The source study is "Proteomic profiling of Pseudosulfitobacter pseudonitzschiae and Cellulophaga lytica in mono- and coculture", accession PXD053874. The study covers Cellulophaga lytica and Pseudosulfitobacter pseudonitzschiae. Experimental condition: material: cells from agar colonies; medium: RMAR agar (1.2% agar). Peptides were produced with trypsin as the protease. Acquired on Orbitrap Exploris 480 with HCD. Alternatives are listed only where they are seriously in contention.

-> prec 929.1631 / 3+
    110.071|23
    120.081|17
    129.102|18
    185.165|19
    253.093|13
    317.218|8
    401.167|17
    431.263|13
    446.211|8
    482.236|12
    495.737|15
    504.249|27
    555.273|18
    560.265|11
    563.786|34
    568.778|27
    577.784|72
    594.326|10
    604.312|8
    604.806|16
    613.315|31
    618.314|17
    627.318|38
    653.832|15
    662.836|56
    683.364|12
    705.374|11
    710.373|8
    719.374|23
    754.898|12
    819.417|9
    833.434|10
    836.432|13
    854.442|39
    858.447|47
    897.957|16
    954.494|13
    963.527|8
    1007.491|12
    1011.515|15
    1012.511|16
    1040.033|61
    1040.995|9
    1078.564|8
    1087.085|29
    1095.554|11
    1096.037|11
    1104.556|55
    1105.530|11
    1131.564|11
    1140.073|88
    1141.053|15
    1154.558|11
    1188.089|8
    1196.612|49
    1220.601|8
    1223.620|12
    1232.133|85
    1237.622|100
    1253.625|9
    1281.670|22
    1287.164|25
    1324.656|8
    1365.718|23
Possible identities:
1. VIPSTDPVDLEKVADKN[+0.9840]GAIALEFSR | tentative, 55%
Neutral mass: 2784.467 Da
Annotated peaks: {"120.081": "immonium F", "185.165": "a(2)", "613.315": "b(6)", "710.373": "b(7)", "858.447": "y(24)^3", "963.527": "y(9)", "1078.564": "y(10)", "1087.085": "y(20)^2", "1287.164": "y(24)^2"}